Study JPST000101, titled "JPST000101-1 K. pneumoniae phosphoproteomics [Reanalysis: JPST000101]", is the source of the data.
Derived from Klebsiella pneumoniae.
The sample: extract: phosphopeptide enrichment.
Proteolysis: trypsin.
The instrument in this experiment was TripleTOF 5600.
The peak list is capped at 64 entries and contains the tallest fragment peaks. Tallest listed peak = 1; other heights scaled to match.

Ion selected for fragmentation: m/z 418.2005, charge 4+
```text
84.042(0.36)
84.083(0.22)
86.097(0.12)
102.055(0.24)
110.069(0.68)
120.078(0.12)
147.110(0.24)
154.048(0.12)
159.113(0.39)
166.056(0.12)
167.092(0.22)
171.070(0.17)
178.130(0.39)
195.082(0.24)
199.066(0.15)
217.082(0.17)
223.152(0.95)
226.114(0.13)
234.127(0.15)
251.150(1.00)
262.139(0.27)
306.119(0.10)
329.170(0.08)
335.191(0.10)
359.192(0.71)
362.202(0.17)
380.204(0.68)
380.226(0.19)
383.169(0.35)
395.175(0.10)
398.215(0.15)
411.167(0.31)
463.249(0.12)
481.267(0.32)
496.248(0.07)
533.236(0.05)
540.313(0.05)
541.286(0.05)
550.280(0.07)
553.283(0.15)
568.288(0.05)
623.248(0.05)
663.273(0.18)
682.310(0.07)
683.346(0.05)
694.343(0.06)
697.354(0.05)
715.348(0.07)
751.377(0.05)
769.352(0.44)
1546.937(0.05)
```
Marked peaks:
  86.097 Imm-L/I
  102.055 Imm-E
  110.069 Imm-H
  120.078 Imm-F
  147.110 y1
  217.082 SE internal
  223.152 a2
  251.150 b2
  262.139 y2
  359.192 y3
  380.204 b3-H2O
  398.215 b3
  496.248 y4
  553.283 y5
  568.288 b5-H2O
  682.310 y6
  715.348 b6
  769.352 y7
Call: HLFTSESVSEGHPDK
Reliability: 0.99
Elemental formula: C72H108N20O26 | Calculated mass: 1668.7744 Da | Share of listed intensity explained: 54% | From protein: S-adenosylmethionine synthase (metK, A6TDV1) | Location: 4-18 | Protein's organism: Klebsiella pneumoniae | Neutral mass: 1668.773 Da